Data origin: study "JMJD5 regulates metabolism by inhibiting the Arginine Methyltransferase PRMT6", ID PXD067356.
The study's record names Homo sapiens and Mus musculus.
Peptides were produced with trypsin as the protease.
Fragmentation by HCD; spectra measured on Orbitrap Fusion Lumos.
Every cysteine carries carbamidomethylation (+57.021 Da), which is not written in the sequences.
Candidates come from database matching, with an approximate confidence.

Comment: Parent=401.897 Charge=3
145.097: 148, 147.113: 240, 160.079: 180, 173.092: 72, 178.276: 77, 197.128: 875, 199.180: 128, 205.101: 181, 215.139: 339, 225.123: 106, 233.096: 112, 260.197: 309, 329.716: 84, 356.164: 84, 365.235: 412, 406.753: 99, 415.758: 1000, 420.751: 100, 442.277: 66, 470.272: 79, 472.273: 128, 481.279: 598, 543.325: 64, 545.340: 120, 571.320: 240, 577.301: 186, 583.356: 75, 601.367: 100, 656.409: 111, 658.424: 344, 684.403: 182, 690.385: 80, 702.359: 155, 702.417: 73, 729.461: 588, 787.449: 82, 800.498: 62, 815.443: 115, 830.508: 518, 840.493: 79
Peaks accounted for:
- 147.11: y(1)
- 260.20: y(2)
- 545.34: y(4)
- 658.42: y(5)
- 329.72: y(5)(2+)
- 729.46: y(6)
- 365.24: y(6)(2+)
- 830.51: y(7)
- 415.76: y(7)(2+)
- 481.28: y(8)(2+)
- 815.44: b(7)
- 406.75: y(7)-18(2+)
- 472.27: y(8)-18(2+)
- 225.12: b(2)-18
- 356.16: b(3)-18
- 215.14: a(2)
- 787.45: a(7)
- 145.10: internal-TA-28
- 173.09: internal-TA
- 205.10: internal-MT-28
- 233.10: internal-MT
- 442.28: internal-TALR
- 470.27: internal-ALRE
Interpretation: ELMTALRELK
How sure: almost certain
PTMs: none
Molecular formula: C52H94N14O16S
Matched intensity: 68%
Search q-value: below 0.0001
Order taken from the database: E1-L2